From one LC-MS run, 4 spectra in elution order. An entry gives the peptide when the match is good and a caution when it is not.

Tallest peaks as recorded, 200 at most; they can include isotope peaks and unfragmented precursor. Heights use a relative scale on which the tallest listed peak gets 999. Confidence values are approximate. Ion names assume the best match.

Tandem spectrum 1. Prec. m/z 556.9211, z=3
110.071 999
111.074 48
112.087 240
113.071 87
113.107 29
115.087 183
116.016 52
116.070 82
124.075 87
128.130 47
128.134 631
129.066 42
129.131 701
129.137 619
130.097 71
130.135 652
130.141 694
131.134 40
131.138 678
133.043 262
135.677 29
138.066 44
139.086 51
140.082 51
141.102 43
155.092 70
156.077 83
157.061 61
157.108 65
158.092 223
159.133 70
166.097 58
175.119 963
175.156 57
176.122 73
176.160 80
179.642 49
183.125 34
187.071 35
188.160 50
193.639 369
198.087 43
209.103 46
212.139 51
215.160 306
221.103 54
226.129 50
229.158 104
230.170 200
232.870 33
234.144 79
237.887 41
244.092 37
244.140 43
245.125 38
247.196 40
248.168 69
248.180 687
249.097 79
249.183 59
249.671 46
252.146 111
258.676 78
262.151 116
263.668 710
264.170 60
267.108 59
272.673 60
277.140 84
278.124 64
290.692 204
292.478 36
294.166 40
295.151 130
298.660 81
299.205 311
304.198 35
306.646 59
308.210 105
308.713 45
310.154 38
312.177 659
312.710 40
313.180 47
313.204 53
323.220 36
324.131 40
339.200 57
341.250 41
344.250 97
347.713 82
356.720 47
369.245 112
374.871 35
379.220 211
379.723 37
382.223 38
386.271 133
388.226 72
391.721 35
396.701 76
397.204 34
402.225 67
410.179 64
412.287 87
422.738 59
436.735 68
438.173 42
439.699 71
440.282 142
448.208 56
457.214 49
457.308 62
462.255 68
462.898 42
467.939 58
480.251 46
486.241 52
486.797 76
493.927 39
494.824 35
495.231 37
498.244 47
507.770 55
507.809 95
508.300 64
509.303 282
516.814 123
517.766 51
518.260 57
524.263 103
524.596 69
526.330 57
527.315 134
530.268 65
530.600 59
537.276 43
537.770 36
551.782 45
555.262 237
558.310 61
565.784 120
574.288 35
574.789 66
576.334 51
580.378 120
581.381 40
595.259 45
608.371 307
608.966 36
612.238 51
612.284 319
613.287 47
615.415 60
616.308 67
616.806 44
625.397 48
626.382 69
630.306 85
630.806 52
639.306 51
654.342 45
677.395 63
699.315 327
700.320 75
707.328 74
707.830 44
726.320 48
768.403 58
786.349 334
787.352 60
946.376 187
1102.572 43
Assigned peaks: 175.119: y1, 312.177: y2, 498.244: y4, 555.262: y5, 612.284: y6, 306.646: y6^2, 699.315: y7, 786.349: y8, 946.376: y9, 386.271: b1, 193.639: b1^2, 457.308: b2, 229.158: b2^2, 157.108: y1-18, 158.092: y1-17, 294.166: y2-18, 295.151: y2-17, 595.259: y6-17, 440.282: b2-17, 526.330: b3-98, 263.668: b3-98^2, 625.397: b4-98, 313.204: b4-98^2, 436.735: b6-98^2, 480.251: b7-98^2, 537.276: b9-98^2, 565.784: b10-98^2, 630.306: b11-98^2, 524.263: parent-98^3, 187.071: int GE, 244.092: int GGE, 249.097: int EH-18, 267.108: int EH, 324.131: int GEH, 110.071: imm(H), 112.087: imm(R-17), 133.043: imm(C(cam)), 230.170: cleaved tag, 128.130: tag reporter, 128.134: tag reporter, 129.131: tag reporter, 129.137: tag reporter, 130.135: tag reporter, 130.141: tag reporter, 131.134: tag reporter, 131.138: tag reporter, 111.074: imm(H) M+1, 176.122: y1 M+1, 264.170: b3-98^2 M+1, 313.180: y2 M+1, 524.596: parent-98^3 M+1, 613.287: y6 M+1, 630.806: b11-98^2 M+1, 700.320: y7 M+1, 787.352: y8 M+1
What it could be:
- [TMT6plex]-RAS[Phospho]VC[Carbamidomethyl]SSGGGEHR	99%
Modifications: a TMT 6/10/11-plex tag on the N-terminus, phosphorylation on S3 and carbamidomethylation on C5
Molecular formula: C59[13C]4H107N23[15N]O25PS
Bonds covered: 10 of 12
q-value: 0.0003
Protein match: FH1/FH2 domain-containing protein 3 (FHOD3, Q2V2M9)

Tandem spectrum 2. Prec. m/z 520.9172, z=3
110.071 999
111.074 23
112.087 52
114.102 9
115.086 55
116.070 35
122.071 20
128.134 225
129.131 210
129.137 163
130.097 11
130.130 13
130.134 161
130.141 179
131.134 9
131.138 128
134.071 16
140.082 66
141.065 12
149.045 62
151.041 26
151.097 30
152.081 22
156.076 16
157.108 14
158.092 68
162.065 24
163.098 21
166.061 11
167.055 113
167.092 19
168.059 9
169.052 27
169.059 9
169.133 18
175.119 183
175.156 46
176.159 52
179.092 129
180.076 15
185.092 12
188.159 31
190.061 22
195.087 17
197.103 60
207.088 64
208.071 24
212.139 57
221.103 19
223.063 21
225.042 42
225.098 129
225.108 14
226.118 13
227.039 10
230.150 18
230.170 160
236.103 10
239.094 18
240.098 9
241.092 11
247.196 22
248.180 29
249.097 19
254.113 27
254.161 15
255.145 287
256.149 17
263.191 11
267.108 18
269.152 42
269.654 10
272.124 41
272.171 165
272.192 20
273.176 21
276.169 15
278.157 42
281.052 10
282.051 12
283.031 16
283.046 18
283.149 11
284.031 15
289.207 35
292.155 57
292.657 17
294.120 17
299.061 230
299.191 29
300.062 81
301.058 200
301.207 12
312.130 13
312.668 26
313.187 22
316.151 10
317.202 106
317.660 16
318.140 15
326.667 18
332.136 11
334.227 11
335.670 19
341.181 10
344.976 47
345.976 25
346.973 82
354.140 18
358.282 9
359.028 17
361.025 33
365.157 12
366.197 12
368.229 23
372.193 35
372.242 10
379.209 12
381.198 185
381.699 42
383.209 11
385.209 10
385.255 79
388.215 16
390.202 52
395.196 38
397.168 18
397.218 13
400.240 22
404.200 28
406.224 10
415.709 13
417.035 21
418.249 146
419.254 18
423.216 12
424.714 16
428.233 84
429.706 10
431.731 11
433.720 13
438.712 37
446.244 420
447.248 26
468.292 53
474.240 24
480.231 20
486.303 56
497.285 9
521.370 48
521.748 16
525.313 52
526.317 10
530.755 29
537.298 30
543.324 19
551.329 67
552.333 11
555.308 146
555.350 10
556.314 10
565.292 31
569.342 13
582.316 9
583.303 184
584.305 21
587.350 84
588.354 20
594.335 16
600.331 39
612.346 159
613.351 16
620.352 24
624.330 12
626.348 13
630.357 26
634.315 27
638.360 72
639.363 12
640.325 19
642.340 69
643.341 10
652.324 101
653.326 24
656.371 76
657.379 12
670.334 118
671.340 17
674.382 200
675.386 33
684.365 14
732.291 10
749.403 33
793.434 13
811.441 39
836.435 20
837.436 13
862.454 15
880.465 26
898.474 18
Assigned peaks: 175.119: y1, 272.171: y2, 385.255: y3, 486.303: y4, 587.350: y5, 674.382: y6, 811.441: y7, 406.224: y7^2, 317.202: b1, 446.244: b2, 583.303: b3, 292.155: b3^2, 157.108: y1-18, 158.092: y1-17, 254.161: y2-18, 255.145: y2-17, 368.229: y3-17, 468.292: y4-18, 569.342: y5-18, 656.371: y6-18, 793.434: y7-18, 397.218: y7-18^2, 880.465: y8-98, 428.233: b2-18, 565.292: b3-18, 283.149: b3-18^2, 652.324: b4-98, 732.291: b4-18, 326.667: b4-98^2, 395.196: b5-98^2, 438.712: b6-98^2, 289.207: a1, 418.249: a2, 555.308: a3, 197.103: int HS-28, 207.088: int HS-18, 225.098: int HS, 249.097: int EH-18, 267.108: int EH, 110.071: imm(H), 112.087: imm(R-17), 230.170: cleaved tag, 128.134: tag reporter, 129.131: tag reporter, 129.137: tag reporter, 130.130: tag reporter, 130.134: tag reporter, 130.141: tag reporter, 131.134: tag reporter, 131.138: tag reporter, 111.074: imm(H) M+1, 256.149: y2-17 M+1, 273.176: y2 M+1, 292.657: b3^2 M+1, 419.254: a2 M+1, 447.248: b2 M+1, 556.314: a3 M+1, 584.305: b3 M+1, 588.354: y5 M+1, 653.326: b4-98 M+1, 657.379: y6-18 M+1, 675.386: y6 M+1
What it could be:
- [TMT6plex]-SEHS[Phospho]HSTTLPR	85%
- [TMT6plex]-SEHSHS[Phospho]TTLPR	10%
Modifications: a TMT 6/10/11-plex tag on the N-terminus and phosphorylation on S4
Molecular formula: C59[13C]4H103N19[15N]O24P
Bonds covered: 10 of 10
Protein match: Integrin beta-4 (ITGB4, P16144)

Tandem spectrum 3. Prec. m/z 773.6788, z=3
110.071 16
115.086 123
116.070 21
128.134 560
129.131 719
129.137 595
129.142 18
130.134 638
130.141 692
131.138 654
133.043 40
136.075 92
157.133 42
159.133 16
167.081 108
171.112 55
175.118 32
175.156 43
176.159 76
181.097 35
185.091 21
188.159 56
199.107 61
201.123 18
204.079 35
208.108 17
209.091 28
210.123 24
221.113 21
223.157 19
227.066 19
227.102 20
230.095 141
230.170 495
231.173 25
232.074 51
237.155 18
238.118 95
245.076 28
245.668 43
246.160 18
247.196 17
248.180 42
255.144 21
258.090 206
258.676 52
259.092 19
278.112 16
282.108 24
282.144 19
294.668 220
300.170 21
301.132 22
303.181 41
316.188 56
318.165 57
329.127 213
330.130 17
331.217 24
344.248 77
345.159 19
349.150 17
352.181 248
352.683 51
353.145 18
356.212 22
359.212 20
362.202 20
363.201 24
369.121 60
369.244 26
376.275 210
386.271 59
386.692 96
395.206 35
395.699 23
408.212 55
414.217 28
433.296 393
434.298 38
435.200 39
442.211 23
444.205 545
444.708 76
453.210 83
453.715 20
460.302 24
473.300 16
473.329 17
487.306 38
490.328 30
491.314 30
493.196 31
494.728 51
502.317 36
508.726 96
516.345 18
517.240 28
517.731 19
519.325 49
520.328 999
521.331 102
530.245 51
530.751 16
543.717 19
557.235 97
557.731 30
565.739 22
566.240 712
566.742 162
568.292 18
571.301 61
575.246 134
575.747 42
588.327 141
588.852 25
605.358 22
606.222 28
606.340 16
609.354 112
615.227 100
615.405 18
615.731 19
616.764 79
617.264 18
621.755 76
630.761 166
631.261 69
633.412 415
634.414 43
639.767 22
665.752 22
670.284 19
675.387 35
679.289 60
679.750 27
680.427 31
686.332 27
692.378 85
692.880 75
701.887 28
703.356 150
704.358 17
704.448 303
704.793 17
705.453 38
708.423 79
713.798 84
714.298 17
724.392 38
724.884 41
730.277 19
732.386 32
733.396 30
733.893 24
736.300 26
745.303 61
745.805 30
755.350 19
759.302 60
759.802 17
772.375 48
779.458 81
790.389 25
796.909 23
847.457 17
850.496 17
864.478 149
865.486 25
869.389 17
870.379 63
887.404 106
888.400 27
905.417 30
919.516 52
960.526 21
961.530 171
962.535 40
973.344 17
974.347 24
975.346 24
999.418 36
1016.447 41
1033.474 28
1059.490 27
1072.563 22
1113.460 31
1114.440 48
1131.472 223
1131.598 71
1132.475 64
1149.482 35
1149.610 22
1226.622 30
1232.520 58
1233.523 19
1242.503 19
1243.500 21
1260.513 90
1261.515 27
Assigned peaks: 376.275: y1, 433.296: y2, 520.328: y3, 633.412: y4, 704.448: y5, 864.478: y6, 961.530: y7, 386.271: b1, 473.300: b2, 237.155: b2^2, 588.327: b3, 294.668: b3^2, 703.356: b4, 352.181: b4^2, 493.196: b6^2, 615.227: b8^2, 679.750: b9^2, 502.317: y3-18, 615.405: y4-18, 847.457: y6-17, 1072.563: y8-18, 571.301: b3-17, 686.332: b4-17, 386.692: b5-98^2, 887.404: b6-98, 444.205: b6-98^2, 1016.447: b7-98, 508.726: b7-98^2, 1131.472: b8-98, 566.240: b8-98^2, 606.222: b8-18^2, 1260.513: b9-98, 630.761: b9-98^2, 679.289: b10-98^2, 759.302: b11-98^2, 199.107: int EP-28, 201.123: int IS, 204.079: int C[Carbamidomethyl]A-28, 209.091: int EP-18, 227.066: int DE-18, 227.102: int EP, 230.095: int PC[Carbamidomethyl]-28, 232.074: int C[Carbamidomethyl]A, 245.076: int DE, 258.090: int PC[Carbamidomethyl], 329.127: int PC[Carbamidomethyl]A, 345.159: int C[Carbamidomethyl]AI, 442.211: int PC[Carbamidomethyl]AI, 133.043: imm(C(cam)), 230.170: cleaved tag, 128.134: tag reporter, 129.131: tag reporter, 129.137: tag reporter, 129.142: tag reporter, 130.134: tag reporter, 130.141: tag reporter, 131.138: tag reporter, 231.173: cleaved tag M+1, 259.092: int PC[Carbamidomethyl] M+1, 330.130: int PC[Carbamidomethyl]A M+1, 352.683: b4^2 M+1, 434.298: y2 M+1, 444.708: b6-98^2 M+1, 521.331: y3 M+1, 566.742: b8-98^2 M+1, 615.731: b8^2 M+1, 631.261: b9-98^2 M+1, 634.414: y4 M+1, 704.358: b4 M+1, 705.453: y5 M+1, 759.802: b11-98^2 M+1, 865.486: y6 M+1, 888.400: b6-98 M+1, 962.535: y7 M+1, 1132.475: b8-98 M+1, 1261.515: b9-98 M+1
What it could be:
- [TMT6plex]-RSDDS[Phospho]DEDEPC[Carbamidomethyl]AISGK[TMT6plex]	99%
Modifications: a TMT 6/10/11-plex tag on the N-terminus, phosphorylation on S5, carbamidomethylation on C11 and a TMT 6/10/11-plex tag on K16
Molecular formula: C84[13C]8H150N23[15N]2O40PS
Bonds covered: 13 of 15
Protein match: Rho GTPase-activating protein 7 (DLC1, Q96QB1)

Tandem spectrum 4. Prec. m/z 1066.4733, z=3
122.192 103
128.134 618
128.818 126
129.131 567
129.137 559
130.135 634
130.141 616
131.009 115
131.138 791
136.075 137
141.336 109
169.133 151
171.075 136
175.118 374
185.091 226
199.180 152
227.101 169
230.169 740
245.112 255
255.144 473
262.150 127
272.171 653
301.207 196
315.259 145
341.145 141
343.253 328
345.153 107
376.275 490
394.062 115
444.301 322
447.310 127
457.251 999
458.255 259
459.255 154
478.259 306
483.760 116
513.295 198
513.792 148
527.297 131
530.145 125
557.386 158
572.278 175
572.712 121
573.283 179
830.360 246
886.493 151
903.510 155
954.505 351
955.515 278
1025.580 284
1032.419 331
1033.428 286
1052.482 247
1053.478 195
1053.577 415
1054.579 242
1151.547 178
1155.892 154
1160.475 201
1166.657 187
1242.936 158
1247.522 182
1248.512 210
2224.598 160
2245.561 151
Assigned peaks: 175.118: y1, 272.171: y2, 457.251: y4, 572.278: y5, 830.360: y7, 1032.419: y9, 1160.475: y11, 1247.522: y12, 343.253: b1, 444.301: b2, 557.386: b3, 255.144: y2-17, 1052.482: b8-98, 1151.547: b9-98, 315.259: a1, 230.169: cleaved tag, 128.134: tag reporter, 129.131: tag reporter, 129.137: tag reporter, 130.135: tag reporter, 130.141: tag reporter, 131.138: tag reporter, 458.255: y4 M+1, 459.255: y4 M+2, 1033.428: y9 M+1, 1053.478: b8-98 M+1
What it could be:
- [TMT6plex]-LTLS[Phospho]GSDS[Phospho]VILGDTTTSGASDEEDGQPR	35%
- [TMT6plex]-LTLSGS[Phospho]DS[Phospho]VILGDTTTSGASDEEDGQPR	25%
- [TMT6plex]-LTLS[Phospho]GS[Phospho]DSVILGDTTTSGASDEEDGQPR	20%

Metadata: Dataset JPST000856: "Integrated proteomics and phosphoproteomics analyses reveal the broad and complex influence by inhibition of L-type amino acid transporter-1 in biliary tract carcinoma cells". Origin (species): Homo sapiens. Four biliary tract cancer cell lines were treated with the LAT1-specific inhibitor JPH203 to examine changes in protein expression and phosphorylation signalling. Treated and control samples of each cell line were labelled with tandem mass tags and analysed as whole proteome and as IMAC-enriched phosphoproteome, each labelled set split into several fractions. Experimental condition: strain: KKU-213; material: biliary tract cancer cells; extract: IMAC phosphopeptide enrichment. Enzymatic digestion was performed using trypsin. The measurements were made on Q Exactive.